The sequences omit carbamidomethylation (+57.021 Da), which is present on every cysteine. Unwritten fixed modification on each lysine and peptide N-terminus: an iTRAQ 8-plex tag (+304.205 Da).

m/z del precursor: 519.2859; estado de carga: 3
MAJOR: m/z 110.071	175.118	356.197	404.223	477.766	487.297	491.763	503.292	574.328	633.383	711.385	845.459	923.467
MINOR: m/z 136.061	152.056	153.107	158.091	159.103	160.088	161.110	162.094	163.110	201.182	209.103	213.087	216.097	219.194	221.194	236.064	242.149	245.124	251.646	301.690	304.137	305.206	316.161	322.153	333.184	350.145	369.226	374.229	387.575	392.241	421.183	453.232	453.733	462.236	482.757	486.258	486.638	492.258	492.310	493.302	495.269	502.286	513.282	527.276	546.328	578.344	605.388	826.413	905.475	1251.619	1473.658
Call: SQLPDHAVAASR
Estimated confidence: very high
PTMs: only the fixed ones
Share of listed intensity explained: 73%
Backbone bonds with an ion: 9 of 11
Observed mass: 1554.836 Da
Assignments: 110.071 is imm H; 158.091 is y1-NH3; 175.118 is y1; 209.103 is int(HA); 213.087 is int(PD); 242.149 is int(QL); 245.124 is y2-NH3; 305.206 is intact tag; 316.161 is y3-NH3; 333.184 is y3; 350.145 is int(PDH); 356.197 is y7^2; 392.241 is b1; 404.223 is y4; 421.183 is int(PDHA); 453.232 is y9-H2O^2; 462.236 is y9^2; 482.757 is b6-H2O^2; 486.258 is y5-NH3; 491.763 is b6^2; 492.258 is b6^2 13C; 492.310 is a2; 502.286 is b2-H2O; 503.292 is y5; 513.282 is prec-H2O^3; 527.276 is b7^2; 574.328 is y6; 605.388 is a3; 633.383 is b3; 711.385 is y7; 826.413 is y8; 845.459 is b5; 923.467 is y9

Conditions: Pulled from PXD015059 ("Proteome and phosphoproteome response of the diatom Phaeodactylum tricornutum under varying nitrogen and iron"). The sample is from Phaeodactylum tricornutum. The spectra were recorded on LTQ Orbitrap Velos.